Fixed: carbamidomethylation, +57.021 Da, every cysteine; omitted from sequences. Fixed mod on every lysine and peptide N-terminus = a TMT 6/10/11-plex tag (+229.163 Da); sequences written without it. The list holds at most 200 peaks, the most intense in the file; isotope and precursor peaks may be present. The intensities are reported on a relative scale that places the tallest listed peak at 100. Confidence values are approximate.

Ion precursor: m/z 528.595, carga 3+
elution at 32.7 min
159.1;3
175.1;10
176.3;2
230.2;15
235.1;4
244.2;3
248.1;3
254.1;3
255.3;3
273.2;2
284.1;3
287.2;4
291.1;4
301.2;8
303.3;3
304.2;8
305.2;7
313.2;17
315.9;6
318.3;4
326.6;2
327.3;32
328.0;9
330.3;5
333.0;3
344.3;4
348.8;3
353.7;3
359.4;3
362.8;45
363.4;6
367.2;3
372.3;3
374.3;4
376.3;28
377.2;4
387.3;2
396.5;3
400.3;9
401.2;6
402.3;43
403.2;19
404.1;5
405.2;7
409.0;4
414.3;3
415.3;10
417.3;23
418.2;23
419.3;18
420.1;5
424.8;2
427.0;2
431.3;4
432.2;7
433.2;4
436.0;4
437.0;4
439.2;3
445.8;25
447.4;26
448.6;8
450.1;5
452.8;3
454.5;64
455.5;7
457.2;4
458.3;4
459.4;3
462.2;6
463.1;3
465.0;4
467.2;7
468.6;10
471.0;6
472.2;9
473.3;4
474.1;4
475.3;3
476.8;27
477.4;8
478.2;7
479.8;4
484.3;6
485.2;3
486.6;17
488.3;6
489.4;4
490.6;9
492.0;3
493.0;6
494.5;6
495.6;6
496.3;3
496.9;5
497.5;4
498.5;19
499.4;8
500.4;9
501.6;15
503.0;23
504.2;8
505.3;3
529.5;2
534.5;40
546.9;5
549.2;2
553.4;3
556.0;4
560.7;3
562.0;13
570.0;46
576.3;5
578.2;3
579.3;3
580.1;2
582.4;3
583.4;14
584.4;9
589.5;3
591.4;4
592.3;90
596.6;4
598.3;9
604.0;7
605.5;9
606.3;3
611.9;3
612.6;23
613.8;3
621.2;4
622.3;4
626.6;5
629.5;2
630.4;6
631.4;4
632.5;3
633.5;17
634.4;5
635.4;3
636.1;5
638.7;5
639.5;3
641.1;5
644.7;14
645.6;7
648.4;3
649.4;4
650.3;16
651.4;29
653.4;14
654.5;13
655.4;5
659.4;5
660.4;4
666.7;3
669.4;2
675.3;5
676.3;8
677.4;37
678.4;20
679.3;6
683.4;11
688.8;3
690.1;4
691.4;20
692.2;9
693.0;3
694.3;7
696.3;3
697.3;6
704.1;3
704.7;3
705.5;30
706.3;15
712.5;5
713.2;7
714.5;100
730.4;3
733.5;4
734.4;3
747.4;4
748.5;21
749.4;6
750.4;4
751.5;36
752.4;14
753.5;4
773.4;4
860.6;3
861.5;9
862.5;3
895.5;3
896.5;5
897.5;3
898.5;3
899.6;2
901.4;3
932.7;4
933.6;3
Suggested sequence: GDCDRPHVGWR
Est. probability: 99%
PTMs: only the fixed ones
Chemical formula: C64[13C]4H103N22[15N]O19S
Intensity explained: 26%
Backbone bonds with an ion: 8 of 10
Measured neutral mass: 1582.763 Da
Fragment matches: 592.3 y9^2, 454.5 y7^2, 402.3 b2, 534.5 b7^2, 677.4 b4, 751.5 y6, 705.5 b10^2, 376.3 y6^2, 612.6 b9^2, 417.3 b5^2, 678.4 b4 isotope, 752.4 y6 isotope, 175.1 y1, 400.3 y3-H2O, 328.0 y5^2, 287.2 b1

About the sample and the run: The biological source of the sample is Pelagomonas calceolata. Conditions of this sample: strain: CCMP1756; material: cells; medium: Aquil synthetic seawater; mixed conditions: iron replete, deplete and resupply at high and low light, day and night, plus pooled reference; fraction: 3. The digest was prepared with trypsin. Acquired on LTQ Orbitrap Velos with CID. The fragment scans are low resolution (about ±0.5 m/z).